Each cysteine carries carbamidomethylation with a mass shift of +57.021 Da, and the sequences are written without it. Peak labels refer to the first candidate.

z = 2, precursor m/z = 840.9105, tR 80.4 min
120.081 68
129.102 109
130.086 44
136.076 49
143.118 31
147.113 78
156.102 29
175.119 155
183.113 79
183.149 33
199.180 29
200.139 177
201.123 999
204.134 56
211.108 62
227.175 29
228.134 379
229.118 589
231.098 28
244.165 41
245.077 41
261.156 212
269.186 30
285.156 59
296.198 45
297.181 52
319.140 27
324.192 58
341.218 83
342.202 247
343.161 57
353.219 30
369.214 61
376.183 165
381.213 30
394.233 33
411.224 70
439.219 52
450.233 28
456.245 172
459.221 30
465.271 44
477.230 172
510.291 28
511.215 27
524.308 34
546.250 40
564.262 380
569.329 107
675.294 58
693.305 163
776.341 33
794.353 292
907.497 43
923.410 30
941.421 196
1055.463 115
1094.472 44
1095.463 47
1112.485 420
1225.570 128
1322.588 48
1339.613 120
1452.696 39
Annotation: {"y1 +K": 147.11, "y2 +G": 204.13, "y3 +G": 261.16, "y4 +D": 376.18, "y5 +T": 477.23, "y6 +S": 564.26, "y7 +E": 693.31, "y8 +T": 794.35, "y9 +F": 941.42, "y10 +N": 1055.46, "y11 +G": 1112.49, "y12 +L": 1225.57, "y13 +N": 1339.61, "y14 +L": 1452.70, "b2 +DI": 229.12, "b3 +L": 342.20, "b4 +N": 456.25, "b5 +L": 569.33, "y1-H2O": 129.10, "y1-NH3": 130.09, "y5-H2O": 459.22, "y6-H2O": 546.25, "y7-H2O": 675.29, "y8-H2O": 776.34, "y9-H2O": 923.41, "y11-H2O": 1094.47, "y11-NH3": 1095.46, "y13-NH3": 1322.59, "b2-H2O": 211.11, "b3-H2O": 324.19, "b4-NH3": 439.22, "a2": 201.12, "IL-CO internal": 199.18, "LN-CO internal": 200.14, "IL internal": 227.18, "LN internal": 228.13, "TE internal": 231.10, "NLG internal": 285.16, "GNF internal": 319.14, "ILN internal": 341.22, "imm. F": 120.08}
Potential peptides:
- DILNLGNFTESTDGGK [0.99]
Chemical formula: C71H113N19O28 | Error: +3.7 ppm | Cleavages seen: 14 of 15 | Protein: Gamma-aminobutyric acid type B receptor subunit 2 (GABBR2, O75899) | Organism: Homo sapiens | Order not fixed by the main ion series: D1-I2

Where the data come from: Sample species: Homo sapiens. Experimental condition: clinical group: histologically normal; time: fetal; material: brain; extract: basic reversed-phase peptide fractionation; method: basic reversed-phase fractionation, LTQ Orbitrap Elite; fraction: 24. Note that fragmentation was by HCD.